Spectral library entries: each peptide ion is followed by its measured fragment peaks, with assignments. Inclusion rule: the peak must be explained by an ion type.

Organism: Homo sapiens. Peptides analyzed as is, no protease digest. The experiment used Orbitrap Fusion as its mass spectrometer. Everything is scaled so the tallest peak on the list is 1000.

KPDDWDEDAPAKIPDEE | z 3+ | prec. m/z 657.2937
- Masse 148.060 Int. 119 "y1"
- Masse 297.192 Int. 96 "PAK internal"
- Masse 410.278 Int. 468 "PAKI internal"
- Masse 489.179 Int. 425 "y4"
- Masse 602.269 Int. 87 "y5"
- Masse 642.286 Int. 120 "b5"
- Masse 757.314 Int. 359 "b6"
- Masse 801.398 Int. 86 "y7"
- Masse 886.352 Int. 169 "b7"
- Masse 898.449 Int. 1000 "y8"
- Masse 983.379 Int. 120 "b8-H2O"
- Masse 1001.382 Int. 822 "b8"
- Masse 1072.417 Int. 353 "b9"
Confidence: 99%